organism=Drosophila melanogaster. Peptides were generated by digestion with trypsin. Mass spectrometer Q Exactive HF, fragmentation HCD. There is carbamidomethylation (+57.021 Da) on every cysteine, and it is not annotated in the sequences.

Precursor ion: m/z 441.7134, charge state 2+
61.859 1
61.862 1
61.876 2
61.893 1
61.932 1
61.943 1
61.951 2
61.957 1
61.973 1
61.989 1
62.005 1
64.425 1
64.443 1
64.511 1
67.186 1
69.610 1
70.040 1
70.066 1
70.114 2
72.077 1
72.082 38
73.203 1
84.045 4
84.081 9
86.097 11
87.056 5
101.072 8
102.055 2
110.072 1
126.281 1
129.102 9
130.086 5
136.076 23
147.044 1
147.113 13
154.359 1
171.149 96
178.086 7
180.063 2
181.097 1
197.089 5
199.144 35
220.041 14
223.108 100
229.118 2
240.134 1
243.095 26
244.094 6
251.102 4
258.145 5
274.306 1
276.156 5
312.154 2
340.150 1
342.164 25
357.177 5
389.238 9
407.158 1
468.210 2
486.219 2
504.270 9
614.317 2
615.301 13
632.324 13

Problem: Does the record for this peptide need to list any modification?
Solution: No, nothing to report.

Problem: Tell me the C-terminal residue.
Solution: It is lysine (K).

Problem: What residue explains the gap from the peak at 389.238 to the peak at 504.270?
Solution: The difference is 115.032, which corresponds to aspartate (D), residue mass 115.027.

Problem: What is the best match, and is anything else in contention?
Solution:
1. SYQDLEK (confidence 99%)

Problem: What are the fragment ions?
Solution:
147.113 → y1 +K
276.156 → y2 +E
389.238 → y3 +L
504.270 → y4 +D
632.324 → y5 +Q
251.102 → b2 +SY
129.102 → y1-H2O
130.086 → y1-NH3
258.145 → y2-H2O
614.317 → y5-H2O
615.301 → y5-NH3
223.108 → a2
357.177 → int QDL
407.158 → int YQD
486.219 → int QDLE
84.045 → immonium E-H2O
84.081 → immonium K-NH3
86.097 → immonium L/I
101.072 → immonium Q
102.055 → immonium E
136.076 → immonium Y

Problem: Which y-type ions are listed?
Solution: y1, y2, y3, y4 and y5.

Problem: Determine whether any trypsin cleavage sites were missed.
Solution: Zero.

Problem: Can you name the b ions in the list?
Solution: b2.

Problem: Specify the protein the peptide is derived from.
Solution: FI04632p (nrv3, Q7JS69), residues 130 to 136.